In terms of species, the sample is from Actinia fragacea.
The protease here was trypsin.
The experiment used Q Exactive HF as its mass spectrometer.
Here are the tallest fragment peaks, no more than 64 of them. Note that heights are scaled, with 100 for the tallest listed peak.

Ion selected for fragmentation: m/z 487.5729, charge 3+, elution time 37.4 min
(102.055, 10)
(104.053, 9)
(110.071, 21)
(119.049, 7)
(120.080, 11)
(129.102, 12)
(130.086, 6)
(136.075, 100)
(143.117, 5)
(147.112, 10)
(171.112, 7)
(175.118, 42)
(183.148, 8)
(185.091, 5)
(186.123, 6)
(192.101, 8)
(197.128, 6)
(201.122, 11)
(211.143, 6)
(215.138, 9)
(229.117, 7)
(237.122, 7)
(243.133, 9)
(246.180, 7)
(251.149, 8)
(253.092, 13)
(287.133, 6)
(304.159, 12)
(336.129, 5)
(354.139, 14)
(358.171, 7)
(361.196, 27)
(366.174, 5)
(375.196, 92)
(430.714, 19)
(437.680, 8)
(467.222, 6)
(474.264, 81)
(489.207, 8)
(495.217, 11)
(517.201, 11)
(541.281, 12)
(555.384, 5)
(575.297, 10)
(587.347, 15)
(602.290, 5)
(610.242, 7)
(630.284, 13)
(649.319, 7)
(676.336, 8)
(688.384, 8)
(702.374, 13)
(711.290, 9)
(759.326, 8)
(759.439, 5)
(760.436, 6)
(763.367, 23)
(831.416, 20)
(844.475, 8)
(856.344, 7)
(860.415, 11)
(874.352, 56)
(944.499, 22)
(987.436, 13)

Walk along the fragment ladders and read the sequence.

The uncharged mass of the precursor at m/z 487.5729 (3+) is 1459.697 Da.

The y-ion series, read from the C-terminus, with a start of 19.018 (water plus a proton):
y1 175.118: +156.100 = R
y2 304.159: +129.041 = E
y3 375.196: +71.037 = A
y4 474.264: +99.068 = V
y5 587.347: +113.083 = L/I
y6 702.374: +115.027 = D
y7 831.416: +129.042 = E
y8 944.499: +113.083 = L/I
MH+ - last y ion: 516.21 = a gap that this step does not resolve

For the b series, read from the N-terminus and start from a proton (1.007):
b ion 517.201: +516.194 = a gap that this step does not resolve
b ion 630.284: +113.083 = L/I
b ion 759.326: +129.042 = E
b ion 874.352: +115.026 = D
b ion 987.436: +113.084 = L/I

The steps fix <gap 516.194>LEDLVAER, where a mass stands for residues that they leave open. Leu and Ile weigh the same, so both are written L.

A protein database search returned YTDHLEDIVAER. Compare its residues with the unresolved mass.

516.194 = YTDH (calculated 516.197)
Peptide mass: 1459.694 Da (calculated).

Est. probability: 0.99
Peak assignments: [(102.06, "imm. E"), (110.07, "imm. H"), (136.08, "imm. Y"), (143.12, "int VA-CO"), (171.11, "int VA"), (175.12, "y1"), (201.12, "int DI-CO"), (215.14, "int LE-CO"), (229.12, "int DI"), (237.12, "a2"), (243.13, "int LE"), (251.15, "int HL"), (253.09, "int DH"), (287.13, "y2-NH3"), (304.16, "y2"), (336.13, "int TDH-H2O"), (354.14, "int TDH"), (358.17, "y3-NH3"), (366.17, "int DHL"), (375.20, "y3"), (437.68, "b7++"), (467.22, "int TDHL"), (474.26, "y4"), (489.21, "a4"), (495.22, "int DHLE"), (517.20, "b4"), (541.28, "y9++"), (587.35, "y5"), (602.29, "a5"), (630.28, "b5"), (649.32, "y11++"), (702.37, "y6"), (759.33, "b6"), (831.42, "y7"), (856.34, "b7-H2O"), (874.35, "b7"), (944.50, "y8"), (987.44, "b8")]